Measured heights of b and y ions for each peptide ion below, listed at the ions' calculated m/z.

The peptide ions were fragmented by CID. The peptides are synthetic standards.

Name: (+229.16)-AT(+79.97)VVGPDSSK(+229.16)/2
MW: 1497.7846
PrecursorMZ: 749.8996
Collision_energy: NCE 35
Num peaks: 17
301.207 8 b1
376.276 12 y1
463.308 5 y2
482.221 17 b2
550.340 68 y3
581.290 13 b3
665.367 5 y4
680.358 61 b4
737.380 19 b5
762.419 29 y5
819.441 100 y6
834.432 1 b6
918.509 72 y7
949.459 34 b7
1017.578 85 y8
1036.491 1 b8
1123.523 3 b9

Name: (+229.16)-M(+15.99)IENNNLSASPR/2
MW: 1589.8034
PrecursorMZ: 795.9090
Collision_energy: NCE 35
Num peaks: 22
272.172 15 y2
359.204 24 y3
372.704 24 y7++
377.206 30 b1
430.241 9 y4
490.290 12 b2
517.273 33 y5
619.332 36 b3
630.357 15 y6
733.375 15 b4
744.400 21 y7
847.418 9 b5
858.443 24 y8
961.461 15 b6
972.486 100 y9
1074.545 21 b7
1101.528 67 y10
1161.577 9 b8
1214.612 82 y11
1232.614 21 b9
1319.646 21 b10
1416.699 6 b11

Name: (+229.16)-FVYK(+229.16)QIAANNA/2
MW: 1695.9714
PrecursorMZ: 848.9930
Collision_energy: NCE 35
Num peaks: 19
377.239 8 b1
476.307 9 b2
562.847 19 b5++
611.343 1 y9++
619.389 28 b6++
639.370 5 b3
654.908 60 b7++
690.426 41 b8++
701.358 1 y7
747.448 59 b9++
804.469 100 b10++
996.628 6 b4
1058.616 5 y8
1124.687 7 b5
1221.679 9 y9
1237.771 9 b6
1308.808 6 b7
1320.747 6 y10
1379.845 4 b8